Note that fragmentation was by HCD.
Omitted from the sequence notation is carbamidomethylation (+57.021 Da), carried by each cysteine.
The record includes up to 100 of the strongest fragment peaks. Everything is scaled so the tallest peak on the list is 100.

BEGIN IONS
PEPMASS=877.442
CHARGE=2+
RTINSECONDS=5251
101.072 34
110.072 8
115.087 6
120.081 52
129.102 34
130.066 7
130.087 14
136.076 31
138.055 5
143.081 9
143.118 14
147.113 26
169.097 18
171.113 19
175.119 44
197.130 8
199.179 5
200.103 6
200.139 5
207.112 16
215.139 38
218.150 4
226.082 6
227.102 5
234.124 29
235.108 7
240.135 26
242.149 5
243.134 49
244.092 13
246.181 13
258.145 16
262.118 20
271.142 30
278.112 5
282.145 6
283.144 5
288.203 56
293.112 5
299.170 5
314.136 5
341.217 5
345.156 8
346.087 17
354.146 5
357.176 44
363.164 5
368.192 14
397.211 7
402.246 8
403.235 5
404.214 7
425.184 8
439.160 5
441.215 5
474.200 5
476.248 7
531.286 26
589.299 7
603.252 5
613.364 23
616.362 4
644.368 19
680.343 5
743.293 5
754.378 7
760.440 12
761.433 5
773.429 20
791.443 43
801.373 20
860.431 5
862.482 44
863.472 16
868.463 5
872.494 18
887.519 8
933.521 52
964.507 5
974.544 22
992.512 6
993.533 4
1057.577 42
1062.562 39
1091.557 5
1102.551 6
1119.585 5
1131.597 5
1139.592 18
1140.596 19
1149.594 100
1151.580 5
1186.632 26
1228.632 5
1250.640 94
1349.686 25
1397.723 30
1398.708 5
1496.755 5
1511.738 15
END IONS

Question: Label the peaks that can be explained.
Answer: y10 = 1149.59, y11 = 1250.64, y2 = 288.20, y8 = 933.52, imm. F = 120.08, b2 = 243.13, y1 = 175.12, b3 = 357.18, y7 = 862.48, y6 = 791.44, y9 = 1062.56, a2 = 215.14, y12 = 1397.72, int(NF-28) = 234.12, y4 = 531.29, y6-18 = 773.43, int(NF) = 262.12, y5 = 644.37, y13 = 1511.74, int(EN) = 244.09, int(AA) = 143.08, y3 = 402.25, int(NFT-18) = 345.16, int(EN-18) = 226.08, int(AA-28) = 115.09, y10-18 = 1131.60, int(AAFI) = 403.24, int(NFT) = 363.16

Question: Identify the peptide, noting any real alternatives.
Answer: {"LENFTSEAAFIENLR": "very high, 99%"}

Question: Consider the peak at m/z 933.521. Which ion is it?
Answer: m/z 933.521: y8, the last 8 residues (AAFIENLR), charge 1+.

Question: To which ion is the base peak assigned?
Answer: The peak at m/z 1149.594 is assigned to y10, which represents the last 10 residues (SEAAFIENLR), charge 1+.

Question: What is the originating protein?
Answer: Unconventional myosin-Ic (MYO1C, O00159), residues 54 to 68.

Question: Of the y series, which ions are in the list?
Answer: y1, y2, y3, y4, y5, y6, y7, y8, y9, y10, y11, y12 and y13.